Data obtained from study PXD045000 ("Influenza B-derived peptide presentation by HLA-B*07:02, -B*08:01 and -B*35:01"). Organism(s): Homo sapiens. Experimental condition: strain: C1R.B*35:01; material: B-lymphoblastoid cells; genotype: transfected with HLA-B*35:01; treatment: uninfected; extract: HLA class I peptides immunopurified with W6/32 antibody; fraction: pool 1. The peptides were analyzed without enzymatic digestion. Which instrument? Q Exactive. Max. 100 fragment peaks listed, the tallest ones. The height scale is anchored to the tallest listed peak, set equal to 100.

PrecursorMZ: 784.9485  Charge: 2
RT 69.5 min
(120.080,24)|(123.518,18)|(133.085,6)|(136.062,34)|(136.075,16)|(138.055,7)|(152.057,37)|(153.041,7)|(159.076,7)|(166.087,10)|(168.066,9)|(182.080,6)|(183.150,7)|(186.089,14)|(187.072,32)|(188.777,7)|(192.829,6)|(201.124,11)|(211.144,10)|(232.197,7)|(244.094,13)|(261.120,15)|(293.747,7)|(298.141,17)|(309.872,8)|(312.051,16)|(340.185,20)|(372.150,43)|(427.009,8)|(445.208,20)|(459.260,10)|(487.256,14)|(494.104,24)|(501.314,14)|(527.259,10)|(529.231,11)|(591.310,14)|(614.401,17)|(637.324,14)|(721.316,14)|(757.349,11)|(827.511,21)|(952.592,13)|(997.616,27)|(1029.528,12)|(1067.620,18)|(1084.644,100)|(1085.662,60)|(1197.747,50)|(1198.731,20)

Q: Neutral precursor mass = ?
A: Mass (neutral) 1567.882 Da, computed as (m/z − 1.00728) × 2.

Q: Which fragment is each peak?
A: 501.314 -> y4; 614.401 -> y5 +L; 827.511 -> y7 +NV; 997.616 -> y9 +GL; 1084.644 -> y10 +S; 1197.747 -> y11 +I; 187.072 -> b2 +DA; 244.094 -> b3 +G; 372.150 -> b4 +Q; 1067.620 -> y10-17; 159.076 -> a2

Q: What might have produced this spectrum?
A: DAGQISGLNVLRVIN
Conf.: 99%

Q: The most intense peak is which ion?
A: The ion observed at m/z 1084.644 is y10. It represents the last 10 residues (SGLNVLRVIN), charge 1+.

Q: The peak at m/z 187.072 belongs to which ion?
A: What appears at m/z 187.072 is b2, namely the first 2 residues (DA), charge 1+.